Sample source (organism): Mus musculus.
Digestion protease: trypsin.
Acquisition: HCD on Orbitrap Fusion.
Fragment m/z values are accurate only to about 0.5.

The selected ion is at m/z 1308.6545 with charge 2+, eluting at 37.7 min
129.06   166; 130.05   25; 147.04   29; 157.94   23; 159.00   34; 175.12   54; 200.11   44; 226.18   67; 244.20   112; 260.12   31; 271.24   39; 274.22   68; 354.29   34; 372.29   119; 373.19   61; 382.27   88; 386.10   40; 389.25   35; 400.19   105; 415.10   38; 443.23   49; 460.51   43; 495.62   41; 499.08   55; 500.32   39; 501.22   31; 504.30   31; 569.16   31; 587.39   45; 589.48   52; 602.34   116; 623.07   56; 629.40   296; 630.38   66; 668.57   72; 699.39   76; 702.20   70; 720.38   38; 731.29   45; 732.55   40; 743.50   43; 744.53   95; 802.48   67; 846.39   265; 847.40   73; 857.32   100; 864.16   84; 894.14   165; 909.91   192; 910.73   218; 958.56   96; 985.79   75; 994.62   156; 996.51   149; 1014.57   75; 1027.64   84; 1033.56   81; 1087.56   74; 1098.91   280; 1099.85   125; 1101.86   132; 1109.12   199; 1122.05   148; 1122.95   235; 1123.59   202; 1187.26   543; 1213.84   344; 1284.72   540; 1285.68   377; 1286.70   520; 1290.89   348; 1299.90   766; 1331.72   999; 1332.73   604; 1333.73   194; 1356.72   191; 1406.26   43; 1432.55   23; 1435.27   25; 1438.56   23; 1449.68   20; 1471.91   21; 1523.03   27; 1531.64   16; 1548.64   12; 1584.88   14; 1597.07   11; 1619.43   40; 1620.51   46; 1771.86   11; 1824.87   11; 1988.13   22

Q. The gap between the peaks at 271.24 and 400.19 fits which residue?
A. Gap of 128.95 observed, consistent with residue mass 129.04 for glutamate (E).

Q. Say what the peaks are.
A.
y1 147.04
y2 244.20
y3 372.29
y5 629.40
y6 744.53
y7 857.32
y8 958.56
y12 1356.72
y13 1471.91
y14 1584.88
y20++ 1109.12
b3 271.24
b4 400.19
b6 602.34
b7 731.29
b8 846.39
b19 1988.13
b19++ 994.62
b21++ 1122.95
b22++ 1187.26
y1-H2O 129.06
y2-H2O 226.18
y3-H2O 354.29
b4-H2O 382.27
b10-H2O 1014.57
imm W 159.00
y5 M+1 630.38
b8 M+1 847.40

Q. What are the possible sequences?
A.
- AAKEAMEDGEIDGNKVTLDWAKPK (prob. 99%)